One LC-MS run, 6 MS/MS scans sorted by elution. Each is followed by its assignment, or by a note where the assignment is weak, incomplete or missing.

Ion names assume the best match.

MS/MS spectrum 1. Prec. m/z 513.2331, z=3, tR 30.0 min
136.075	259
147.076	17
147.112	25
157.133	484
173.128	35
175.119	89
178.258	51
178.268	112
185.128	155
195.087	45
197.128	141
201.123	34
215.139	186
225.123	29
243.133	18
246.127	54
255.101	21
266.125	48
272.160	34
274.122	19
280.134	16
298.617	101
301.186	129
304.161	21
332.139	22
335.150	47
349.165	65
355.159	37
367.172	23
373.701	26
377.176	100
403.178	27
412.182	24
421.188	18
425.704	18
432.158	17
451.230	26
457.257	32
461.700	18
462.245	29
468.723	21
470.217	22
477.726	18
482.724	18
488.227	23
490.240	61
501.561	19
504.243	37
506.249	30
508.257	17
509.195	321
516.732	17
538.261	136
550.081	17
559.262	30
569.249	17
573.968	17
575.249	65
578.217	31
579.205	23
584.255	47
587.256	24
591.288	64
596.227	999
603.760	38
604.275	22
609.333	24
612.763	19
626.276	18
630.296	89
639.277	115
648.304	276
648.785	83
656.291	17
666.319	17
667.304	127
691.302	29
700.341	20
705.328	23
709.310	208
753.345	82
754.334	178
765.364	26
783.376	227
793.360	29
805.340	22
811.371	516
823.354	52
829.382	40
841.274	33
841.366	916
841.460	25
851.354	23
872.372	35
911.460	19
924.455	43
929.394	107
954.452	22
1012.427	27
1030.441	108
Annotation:
| m/z | ion |
|---|---|
| 136.075 | immonium Y |
| 157.133 | int LA-CO |
| 173.128 | int LS-CO |
| 175.119 | y1 |
| 185.128 | int LA |
| 195.087 | int GH |
| 201.123 | int LS |
| 215.139 | a2 |
| 225.123 | b2-H2O |
| 243.133 | b2 |
| 255.101 | y3++ |
| 266.125 | int AGH |
| 298.617 | y4++ |
| 332.139 | y2-NH3 |
| 349.165 | y2 |
| 355.159 | y5++ |
| 367.172 | int AGHT |
| 470.217 | y12+++ |
| 490.240 | b5-H2O |
| 506.249 | b10-H2O++ |
| 509.195 | y3 |
| 575.249 | y9-H2O++ |
| 578.217 | y4-H2O |
| 579.205 | y4-NH3 |
| 584.255 | y9++ |
| 591.288 | b6-H2O |
| 596.227 | y4 |
| 603.760 | y10-H2O++ |
| 612.763 | y10++ |
| 639.277 | y11-H2O++ |
| 648.304 | b7-H2O |
| 666.319 | b7 |
| 691.302 | y5-H2O |
| 709.310 | y5 |
| 811.371 | b8-H2O |
| 829.382 | b8 |
| 872.372 | y6 |
| 924.455 | b9-H2O |
| 929.394 | y7 |
| 1012.427 | y8-H2O |
| 1030.441 | y8 |
ID: ELAGHTGYLSC[Carbamidomethyl]C[Propionamide]R
Confidence: fairly high, 90%
Explained intensity: 58%; Protein: G protein subunit beta 1 (GNB1, A0A096N6G8)

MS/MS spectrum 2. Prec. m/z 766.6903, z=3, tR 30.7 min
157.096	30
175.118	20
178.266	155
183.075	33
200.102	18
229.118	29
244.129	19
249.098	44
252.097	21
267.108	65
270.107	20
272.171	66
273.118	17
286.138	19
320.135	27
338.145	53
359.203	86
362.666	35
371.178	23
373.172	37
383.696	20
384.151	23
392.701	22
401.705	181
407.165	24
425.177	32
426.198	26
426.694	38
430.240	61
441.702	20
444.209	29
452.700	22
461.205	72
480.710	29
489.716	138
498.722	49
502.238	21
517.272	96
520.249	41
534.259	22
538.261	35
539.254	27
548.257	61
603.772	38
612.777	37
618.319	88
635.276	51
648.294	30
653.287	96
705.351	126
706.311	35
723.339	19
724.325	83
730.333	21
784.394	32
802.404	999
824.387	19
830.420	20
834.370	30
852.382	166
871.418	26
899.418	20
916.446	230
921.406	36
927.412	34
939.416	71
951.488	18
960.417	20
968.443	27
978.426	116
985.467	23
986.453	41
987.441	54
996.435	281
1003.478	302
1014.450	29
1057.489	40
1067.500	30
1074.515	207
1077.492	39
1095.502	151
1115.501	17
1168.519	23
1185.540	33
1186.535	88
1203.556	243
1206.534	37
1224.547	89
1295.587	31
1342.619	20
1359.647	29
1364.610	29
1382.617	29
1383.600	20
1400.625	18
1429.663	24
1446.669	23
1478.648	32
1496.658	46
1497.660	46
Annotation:
| m/z | ion |
|---|---|
| 157.096 | int GV |
| 175.118 | y1 |
| 200.102 | int AQ |
| 229.118 | int ID |
| 244.129 | int SGV |
| 249.098 | b2-H2O |
| 267.108 | b2 |
| 272.171 | y2 |
| 273.118 | int QSG |
| 286.138 | int GVE |
| 320.135 | b3-H2O |
| 338.145 | b3 |
| 359.203 | y3 |
| 362.666 | b7++ |
| 373.172 | int SGVE |
| 392.701 | y8-H2O++ |
| 401.705 | y8++ |
| 407.165 | b4-H2O |
| 425.177 | b4 |
| 426.694 | b8++ |
| 430.240 | y4 |
| 444.209 | int PSTSA |
| 461.205 | b9-H2O++ |
| 489.716 | b10-H2O++ |
| 498.722 | b10++ |
| 502.238 | y10++ |
| 517.272 | y5 |
| 520.249 | b5-H2O |
| 538.261 | b5 |
| 539.254 | b11-H2O++ |
| 548.257 | b11++ |
| 603.772 | b12-H2O++ |
| 612.777 | b12++ |
| 618.319 | y6 |
| 635.276 | b6-H2O |
| 648.294 | b13++ |
| 653.287 | b6 |
| 705.351 | y7 |
| 706.311 | b7-H2O |
| 724.325 | b7 |
| 784.394 | y8-H2O |
| 802.404 | y8 |
| 824.387 | a8 |
| 834.370 | b8-H2O |
| 852.382 | b8 |
| 899.418 | y9-NH3 |
| 916.446 | y9 |
| 921.406 | b9-H2O |
| 939.416 | b9 |
| 968.443 | a10 |
| 978.426 | b10-H2O |
| 985.467 | y10-H2O |
| 986.453 | y10-NH3 |
| 996.435 | b10 |
| 1003.478 | y10 |
| 1057.489 | y11-NH3 |
| 1074.515 | y11 |
| 1077.492 | b11-H2O |
| 1095.502 | b11 |
| 1185.540 | y12-H2O |
| 1186.535 | y12-NH3 |
| 1203.556 | y12 |
| 1206.534 | b12-H2O |
| 1224.547 | b12 |
| 1295.587 | b13 |
| 1342.619 | y14-NH3 |
| 1359.647 | y14 |
| 1364.610 | b14-H2O |
| 1382.617 | b14 |
| 1429.663 | y15-NH3 |
| 1446.669 | y15 |
| 1478.648 | b15-H2O |
| 1496.658 | b15 |
| 1497.660 | b15 13C |
ID: EHASIDAQSGVEASNPSTSASPR
Confidence: medium, 75%
Runners-up: something unlisted [very low, 25%]

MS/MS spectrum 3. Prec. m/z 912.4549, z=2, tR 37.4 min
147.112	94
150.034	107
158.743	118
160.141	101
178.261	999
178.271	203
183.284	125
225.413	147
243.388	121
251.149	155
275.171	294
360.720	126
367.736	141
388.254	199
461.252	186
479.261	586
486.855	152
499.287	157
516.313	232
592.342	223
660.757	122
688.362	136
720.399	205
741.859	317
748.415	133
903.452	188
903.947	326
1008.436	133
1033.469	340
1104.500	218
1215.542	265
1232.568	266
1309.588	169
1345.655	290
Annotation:
| m/z | ion |
|---|---|
| 147.112 | y1 |
| 251.149 | int HI |
| 275.171 | y3 |
| 388.254 | y4 |
| 461.252 | b4-H2O |
| 479.261 | b4 |
| 499.287 | y5-NH3 |
| 516.313 | y5 |
| 592.342 | b5 |
| 688.362 | y7 |
| 720.399 | b6 |
| 741.859 | y14++ |
| 903.452 | precursor-H2O++ |
| 903.947 | precursor-NH3++ |
| 1033.469 | y10 |
| 1104.500 | y11 |
| 1215.542 | y12-NH3 |
| 1232.568 | y12 |
| 1345.655 | y13 |
ID: EIVHIQAGQC[Carbamidomethyl]GN[Deamidated]QIGAK
Confidence: low, 50%
Runners-up: EIVHLQAGQC[Carbamidomethyl]GN[Deamidated]QIGAK [low, 50%]

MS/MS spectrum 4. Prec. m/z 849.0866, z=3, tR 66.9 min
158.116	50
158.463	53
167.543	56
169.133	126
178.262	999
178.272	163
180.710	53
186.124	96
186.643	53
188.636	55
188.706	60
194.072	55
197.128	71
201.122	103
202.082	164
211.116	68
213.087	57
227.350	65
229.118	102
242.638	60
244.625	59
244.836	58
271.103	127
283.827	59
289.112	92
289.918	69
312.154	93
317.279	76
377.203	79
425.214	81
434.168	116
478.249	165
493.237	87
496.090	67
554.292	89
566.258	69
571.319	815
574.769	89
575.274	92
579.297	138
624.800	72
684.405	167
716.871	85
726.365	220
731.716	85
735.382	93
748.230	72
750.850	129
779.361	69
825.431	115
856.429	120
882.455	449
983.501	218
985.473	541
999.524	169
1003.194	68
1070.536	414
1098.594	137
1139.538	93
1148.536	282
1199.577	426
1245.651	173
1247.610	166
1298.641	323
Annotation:
| m/z | ion |
|---|---|
| 201.122 | int VE-CO |
| 229.118 | int VE |
| 377.203 | y3 |
| 478.249 | y4 |
| 493.237 | b9++ |
| 566.258 | b10-NH3++ |
| 574.769 | b10++ |
| 575.274 | b10++ 13C |
| 579.297 | y5 |
| 726.365 | y6 |
| 825.431 | y7 |
| 856.429 | b8 |
| 882.455 | y8 |
| 983.501 | y9 |
| 985.473 | b9 |
| 1070.536 | y10 |
| 1148.536 | b10 |
| 1199.577 | y11 |
| 1247.610 | b11 |
| 1298.641 | y12 |
ID: IK[Carbamidomethyl]WGDAGAEYVVESTGVFTTTEK
Confidence: low, 50%
Runners-up: [Carbamidomethyl]-IKWGDAGAEYVVESTGVFTTTEK [very low, 15%]; IKWGD[Carbamidomethyl]AGAEYVVESTGVFTTTEK [very low, 5%]; something unlisted [very low, 30%]

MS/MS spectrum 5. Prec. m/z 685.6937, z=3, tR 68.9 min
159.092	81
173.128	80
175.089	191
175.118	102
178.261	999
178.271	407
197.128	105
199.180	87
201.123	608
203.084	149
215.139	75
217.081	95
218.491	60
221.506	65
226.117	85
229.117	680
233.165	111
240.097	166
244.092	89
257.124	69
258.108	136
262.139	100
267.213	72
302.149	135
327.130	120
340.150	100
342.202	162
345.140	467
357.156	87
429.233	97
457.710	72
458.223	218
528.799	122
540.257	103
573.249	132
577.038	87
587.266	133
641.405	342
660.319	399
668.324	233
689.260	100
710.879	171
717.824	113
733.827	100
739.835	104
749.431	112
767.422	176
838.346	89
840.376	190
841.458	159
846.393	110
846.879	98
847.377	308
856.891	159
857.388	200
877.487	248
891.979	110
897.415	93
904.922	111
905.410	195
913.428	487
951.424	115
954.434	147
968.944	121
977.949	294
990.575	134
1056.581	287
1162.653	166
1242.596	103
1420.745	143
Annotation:
| m/z | ion |
|---|---|
| 175.089 | a2 |
| 175.118 | y1 |
| 203.084 | b2 |
| 357.156 | b4-H2O |
| 710.879 | y12++ |
| 749.431 | y5 |
| 767.422 | y13++ |
| 877.487 | y6 |
| 990.575 | y7 |
| 1162.653 | y9 |
| 1420.745 | y12 |
ID: MAATFIGNSTAIQELFK[Carbamidomethyl]R
Confidence: very low, 35%
Runners-up: MAATFIGNSTAIQE[Carbamidomethyl]LFKR [very low, 5%]; something unlisted [low, 60%]

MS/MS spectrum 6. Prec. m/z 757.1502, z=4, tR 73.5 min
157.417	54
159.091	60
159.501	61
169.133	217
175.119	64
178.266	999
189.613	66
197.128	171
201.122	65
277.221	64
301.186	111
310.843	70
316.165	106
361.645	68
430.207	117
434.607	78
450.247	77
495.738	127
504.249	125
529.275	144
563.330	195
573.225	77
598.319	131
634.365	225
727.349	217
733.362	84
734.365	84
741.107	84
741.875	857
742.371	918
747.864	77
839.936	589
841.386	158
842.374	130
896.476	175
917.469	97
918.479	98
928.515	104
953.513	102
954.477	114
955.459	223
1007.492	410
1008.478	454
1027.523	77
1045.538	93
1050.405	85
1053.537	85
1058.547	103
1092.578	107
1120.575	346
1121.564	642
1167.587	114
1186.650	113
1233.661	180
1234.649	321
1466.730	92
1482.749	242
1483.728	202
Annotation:
| m/z | ion |
|---|---|
| 169.133 | int PV-CO |
| 197.128 | int PV |
| 316.165 | int PAF |
| 430.207 | int PAFN |
| 450.247 | b4 |
| 495.738 | b10-H2O++ |
| 529.275 | int PAFNV |
| 563.330 | b5 |
| 634.365 | b6 |
| 727.349 | y8 |
| 733.362 | y15-NH3++ |
| 741.875 | y15++ |
| 742.371 | y15++ 13C |
| 839.936 | y17++ |
| 841.386 | y9 |
| 896.476 | y18++ |
| 954.477 | y10 |
| 1008.478 | b10 |
| 1053.537 | y11 |
| 1121.564 | b11 |
| 1167.587 | y12 |
| 1234.649 | b12 |
| 1482.749 | y15 |
ID: HIAQLAGN[Deamidated]SDLILPVPAFNVINGGSHAGNK
Confidence: very low, 20%
Runners-up: HIAQLAGNSDLILPVPAFNVINGGSHAGNK with an M+1 precursor [very low, 5%]; something unlisted [medium, 75%]

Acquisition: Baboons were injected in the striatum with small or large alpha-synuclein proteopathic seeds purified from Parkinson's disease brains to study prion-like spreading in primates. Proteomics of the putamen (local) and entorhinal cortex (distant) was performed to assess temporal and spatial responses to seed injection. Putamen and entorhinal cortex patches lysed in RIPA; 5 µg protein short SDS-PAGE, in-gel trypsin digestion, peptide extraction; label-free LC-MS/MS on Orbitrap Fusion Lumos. Conditions of this sample: organism: Papio (baboon). Protease for the digest: trypsin. Spectra were acquired by HCD fragmentation; the instrument was Orbitrap Fusion Lumos.